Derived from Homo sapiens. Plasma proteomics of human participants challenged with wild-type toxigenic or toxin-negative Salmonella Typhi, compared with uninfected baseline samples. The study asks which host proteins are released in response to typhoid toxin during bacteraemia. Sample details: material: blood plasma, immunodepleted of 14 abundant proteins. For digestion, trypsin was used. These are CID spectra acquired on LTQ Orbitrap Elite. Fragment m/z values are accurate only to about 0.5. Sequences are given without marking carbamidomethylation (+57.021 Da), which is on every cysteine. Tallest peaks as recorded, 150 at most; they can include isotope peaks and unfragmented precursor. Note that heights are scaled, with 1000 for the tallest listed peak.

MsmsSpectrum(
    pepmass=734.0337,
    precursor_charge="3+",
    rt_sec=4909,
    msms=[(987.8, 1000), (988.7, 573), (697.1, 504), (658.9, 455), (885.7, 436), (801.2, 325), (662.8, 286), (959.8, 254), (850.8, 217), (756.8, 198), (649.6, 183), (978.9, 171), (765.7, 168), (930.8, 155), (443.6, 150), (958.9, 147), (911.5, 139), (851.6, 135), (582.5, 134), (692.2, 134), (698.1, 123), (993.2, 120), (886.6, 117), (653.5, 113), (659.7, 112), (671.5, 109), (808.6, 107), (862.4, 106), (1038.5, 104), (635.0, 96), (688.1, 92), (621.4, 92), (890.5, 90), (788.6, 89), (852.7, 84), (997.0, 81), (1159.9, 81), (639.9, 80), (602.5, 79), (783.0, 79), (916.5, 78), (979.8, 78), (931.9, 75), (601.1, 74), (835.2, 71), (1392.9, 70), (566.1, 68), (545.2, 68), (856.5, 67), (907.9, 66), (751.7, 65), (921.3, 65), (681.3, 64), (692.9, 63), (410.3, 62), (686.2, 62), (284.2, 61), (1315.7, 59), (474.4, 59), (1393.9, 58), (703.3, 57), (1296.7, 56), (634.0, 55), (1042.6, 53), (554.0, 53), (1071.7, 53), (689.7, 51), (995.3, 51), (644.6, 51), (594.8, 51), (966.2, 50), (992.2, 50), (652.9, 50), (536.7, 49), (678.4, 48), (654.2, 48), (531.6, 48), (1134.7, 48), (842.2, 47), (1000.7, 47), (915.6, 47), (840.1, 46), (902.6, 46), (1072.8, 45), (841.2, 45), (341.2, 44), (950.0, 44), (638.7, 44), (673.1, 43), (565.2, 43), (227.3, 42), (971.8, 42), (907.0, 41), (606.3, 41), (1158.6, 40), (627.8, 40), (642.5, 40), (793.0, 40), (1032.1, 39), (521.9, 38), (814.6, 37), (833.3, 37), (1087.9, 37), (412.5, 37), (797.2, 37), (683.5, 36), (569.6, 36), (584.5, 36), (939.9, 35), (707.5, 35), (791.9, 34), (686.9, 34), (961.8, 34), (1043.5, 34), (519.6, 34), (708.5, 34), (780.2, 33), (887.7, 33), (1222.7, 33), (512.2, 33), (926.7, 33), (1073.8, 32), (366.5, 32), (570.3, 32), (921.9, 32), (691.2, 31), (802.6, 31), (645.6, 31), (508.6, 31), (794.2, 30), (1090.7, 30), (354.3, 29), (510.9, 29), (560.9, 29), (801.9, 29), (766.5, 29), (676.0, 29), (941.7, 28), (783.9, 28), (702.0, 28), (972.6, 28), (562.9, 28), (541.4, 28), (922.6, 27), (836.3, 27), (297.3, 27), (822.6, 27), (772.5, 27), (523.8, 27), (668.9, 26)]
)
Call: (fo)-VVGGCVAHPHSWPWQVSLR [moderate]
Precursor neutral mass: 2199.079 Da
Peak identities:
- y17(2+), 987.8
- y11(2+), 697.1
- y7, 885.7
- y13(2+), 801.2
- y14(2+), 850.8
- y12(2+), 765.7
- y15(2+), 930.8
- y16(2+), 958.9
- y7+i, 886.6
- b7, 671.5
- b8, 808.6
- y6, 788.6
- b3, 284.2
- b12, 1315.7
- y4, 474.4
- y8, 1071.7
- y8+i, 1072.8
- b4, 341.2
- b2, 227.3
- y9, 1158.6